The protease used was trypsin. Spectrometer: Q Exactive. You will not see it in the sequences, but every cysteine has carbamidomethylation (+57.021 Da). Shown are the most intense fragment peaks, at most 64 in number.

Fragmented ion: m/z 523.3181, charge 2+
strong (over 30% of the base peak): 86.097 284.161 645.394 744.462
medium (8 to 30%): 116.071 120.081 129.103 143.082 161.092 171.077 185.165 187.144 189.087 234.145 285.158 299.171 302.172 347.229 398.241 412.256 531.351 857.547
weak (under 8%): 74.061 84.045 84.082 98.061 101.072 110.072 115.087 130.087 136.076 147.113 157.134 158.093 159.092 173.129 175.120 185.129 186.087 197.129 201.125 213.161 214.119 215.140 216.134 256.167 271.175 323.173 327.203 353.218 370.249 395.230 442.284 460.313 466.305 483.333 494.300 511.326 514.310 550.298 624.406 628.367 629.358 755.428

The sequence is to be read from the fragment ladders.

A neutral mass of 1044.622 Da follows from the precursor at m/z 523.3181 with charge 2+.

Here is the y series, read from the C-terminus and starting from water plus a proton (19.018):
y1 147.113: +128.095 = K
y2 234.145: +87.032 = S
y3 347.229: +113.084 = L/I
y4 460.313: +113.084 = L/I
y5 531.351: +71.038 = A
y6 645.394: +114.043 = N
y7 744.462: +99.068 = V
y8 857.547: +113.085 = L/I
Going from the last y ion to the whole peptide (MH+): 188.08 = a gap that may be G + M, or S + T (this step gives no order)

From a start of one proton (1.007), the b ions read from the N-terminal end:
b2 189.087: +188.080 = a gap that may be G + M, or S + T (this step gives no order)
b3 302.172: +113.085 = L/I

That gives {188.080}LVNALLSK; these steps do not settle the rest. L is written for L/I.

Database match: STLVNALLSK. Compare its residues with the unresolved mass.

188.080: ST, 188.080 by calculation
The whole peptide comes to 1044.618 Da, against 1044.622 measured.

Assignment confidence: almost certain, 99%
Fragment ions: {"imm(T)": 74.061, "imm(K-NH3)": 84.082, "imm(L/I)": 86.097, "y1-H2O": 129.103, "y1-NH3": 130.087, "y1": 147.113, "int AL-CO": 157.134, "int NA-CO": 158.093, "a2": 161.092, "b2-H2O": 171.077, "int LS-CO": 173.129, "int AL": 185.129, "int LV-CO": 185.165, "int NA": 186.087, "int TL-CO": 187.144, "b2": 189.087, "int TL-H2O": 197.129, "int LS": 201.125, "int LV": 213.161, "int VN": 214.119, "int TL": 215.140, "y2-H2O": 216.134, "y2": 234.145, "b3-H2O": 284.161, "int VNA": 285.158, "int NAL": 299.171, "b3": 302.172, "int LVN": 327.203, "y3": 347.229, "int LVNA": 398.241, "int NALL": 412.256, "y4": 460.313, "precursor-H2O 2+": 514.310, "y5": 531.351, "y6-NH3": 628.367, "y6": 645.394, "y7": 744.462, "y8": 857.547}